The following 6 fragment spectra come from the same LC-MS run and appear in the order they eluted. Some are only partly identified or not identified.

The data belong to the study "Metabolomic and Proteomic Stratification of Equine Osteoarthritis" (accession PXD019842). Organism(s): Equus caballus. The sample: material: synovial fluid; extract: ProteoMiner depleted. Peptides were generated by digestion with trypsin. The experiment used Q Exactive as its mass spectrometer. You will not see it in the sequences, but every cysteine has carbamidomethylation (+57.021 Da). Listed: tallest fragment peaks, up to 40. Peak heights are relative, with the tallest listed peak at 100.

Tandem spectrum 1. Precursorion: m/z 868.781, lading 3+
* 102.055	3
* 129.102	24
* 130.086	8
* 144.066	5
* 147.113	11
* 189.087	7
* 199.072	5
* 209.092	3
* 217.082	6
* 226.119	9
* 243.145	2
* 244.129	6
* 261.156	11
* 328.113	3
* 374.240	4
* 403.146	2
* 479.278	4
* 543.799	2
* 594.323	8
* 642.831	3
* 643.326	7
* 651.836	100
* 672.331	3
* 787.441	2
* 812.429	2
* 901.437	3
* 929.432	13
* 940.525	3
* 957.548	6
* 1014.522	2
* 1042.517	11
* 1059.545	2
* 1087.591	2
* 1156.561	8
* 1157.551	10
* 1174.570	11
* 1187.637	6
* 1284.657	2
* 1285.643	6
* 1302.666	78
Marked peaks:
mz,ion
651.836,y12++
1302.666,b12+
129.102,y1-H2O+
147.113,y1+
130.086,y1-NH3+
189.087,internal-ES-CO
643.326,y12-NH3++
1285.643,b12-NH3+
217.082,internal-ES
199.072,internal-ES-H2O
642.831,y12-H2O++
102.055,imm E
1284.657,b12-H2O+
1087.591,b10+
Sequence: NILITTNMVSSQNMANESNPLKGK (about even, 40%) or KSLSASTVSTAQESFPSSLGHLQNK (less likely, 20%)
Different peptides fit this precursor.

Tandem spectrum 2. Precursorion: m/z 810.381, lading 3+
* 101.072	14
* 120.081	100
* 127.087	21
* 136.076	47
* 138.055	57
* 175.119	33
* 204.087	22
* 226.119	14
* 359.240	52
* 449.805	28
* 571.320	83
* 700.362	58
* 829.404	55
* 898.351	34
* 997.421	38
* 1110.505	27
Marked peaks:
mz,ion
120.081,imm F
571.320,y5+
700.362,y6+
829.404,y7+
359.240,y3+
997.421,b9+
898.351,b8+
175.119,y1+
1110.505,b10+
101.072,imm Q
Sequence: STDQEEHAVLTFNQEEPDLAR (highly likely, 90%)

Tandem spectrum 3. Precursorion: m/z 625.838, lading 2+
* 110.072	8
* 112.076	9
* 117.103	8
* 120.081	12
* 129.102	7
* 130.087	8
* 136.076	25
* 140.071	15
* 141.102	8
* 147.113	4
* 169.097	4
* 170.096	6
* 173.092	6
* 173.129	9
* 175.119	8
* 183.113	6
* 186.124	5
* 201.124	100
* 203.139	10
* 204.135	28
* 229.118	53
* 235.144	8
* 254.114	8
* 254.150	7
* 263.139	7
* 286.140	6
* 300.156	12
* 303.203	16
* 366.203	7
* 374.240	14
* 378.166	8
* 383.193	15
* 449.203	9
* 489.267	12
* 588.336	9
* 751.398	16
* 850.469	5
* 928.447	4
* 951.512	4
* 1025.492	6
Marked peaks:
mz,ion
201.124,a2+
229.118,b2+
383.193,b4-H2O+
374.240,y3+
120.081,imm F
300.156,b3+
130.087,y1-NH3+
129.102,y1-H2O+
173.092,internal-AT
850.469,y7+
147.113,y1+
951.512,y8+
Sequence: EVATLFDTVQK (almost certain, 98%)

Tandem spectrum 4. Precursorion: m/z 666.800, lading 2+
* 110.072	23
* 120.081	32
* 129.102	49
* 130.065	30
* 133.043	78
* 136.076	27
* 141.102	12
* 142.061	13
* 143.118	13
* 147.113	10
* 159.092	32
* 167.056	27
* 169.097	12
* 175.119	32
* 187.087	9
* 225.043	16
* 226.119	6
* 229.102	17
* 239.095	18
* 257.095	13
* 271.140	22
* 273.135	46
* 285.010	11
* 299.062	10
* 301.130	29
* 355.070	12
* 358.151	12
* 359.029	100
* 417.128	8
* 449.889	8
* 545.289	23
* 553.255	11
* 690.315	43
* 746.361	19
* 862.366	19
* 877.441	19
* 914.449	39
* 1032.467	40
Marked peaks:
mz,ion
133.043,imm C(cam)
273.135,a2+
690.315,y5+
1032.467,y9+
120.081,imm F
159.092,imm W
175.119,y1+
301.130,b2+
110.072,imm H
862.366,y7+
358.151,b3+
553.255,y4+
Sequence: NWGLGDHAFCR (almost certain, 99%)

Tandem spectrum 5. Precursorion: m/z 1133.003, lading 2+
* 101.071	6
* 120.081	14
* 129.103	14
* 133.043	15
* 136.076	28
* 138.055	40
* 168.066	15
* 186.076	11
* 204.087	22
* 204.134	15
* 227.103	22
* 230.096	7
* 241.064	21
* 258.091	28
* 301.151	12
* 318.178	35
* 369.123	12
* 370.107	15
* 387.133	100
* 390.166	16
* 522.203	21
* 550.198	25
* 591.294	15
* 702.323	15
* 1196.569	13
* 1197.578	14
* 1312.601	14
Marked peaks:
mz,ion
387.133,b3+
318.178,y3+
136.076,imm Y
258.091,b2+
550.198,b4+
227.103,internal-PE
522.203,a4+
390.166,internal-PEY
133.043,a1+
591.294,y5+
204.134,y2+
702.323,y6-NH3+
1197.578,y11+ iso1
129.103,y1-H2O+
120.081,imm F
1196.569,y11+
369.123,b3-H2O+
301.151,y3-NH3+
230.096,a2+
101.071,imm Q
Sequence: CPEYYQLDGSSFVQCINGK (highly likely, 90%)

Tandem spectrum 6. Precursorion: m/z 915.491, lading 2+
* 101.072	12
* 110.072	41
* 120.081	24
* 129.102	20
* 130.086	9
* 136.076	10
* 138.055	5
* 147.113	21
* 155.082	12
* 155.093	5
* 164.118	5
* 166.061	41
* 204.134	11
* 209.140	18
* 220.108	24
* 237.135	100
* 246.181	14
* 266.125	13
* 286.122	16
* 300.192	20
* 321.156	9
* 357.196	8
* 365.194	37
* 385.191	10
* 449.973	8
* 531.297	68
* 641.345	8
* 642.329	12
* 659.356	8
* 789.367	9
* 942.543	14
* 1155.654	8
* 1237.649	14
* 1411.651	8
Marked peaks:
mz,ion
237.135,b2+
531.297,y5+
110.072,imm H
365.194,b3+
120.081,imm F
147.113,y1+
129.102,y1-H2O+
209.140,a2+
286.122,internal-PGM
246.181,y2+
942.543,y9+
266.125,internal-HQ
155.082,internal-PG
101.072,imm Q
642.329,y6-NH3+
385.191,internal-PGMV
136.076,imm Y
130.086,y1-NH3+
789.367,b6+
641.345,b11-H2O++
1155.654,y11+
659.356,y6+
Sequence: VHQYFNVGLIQPGMVK (almost certain, 99%)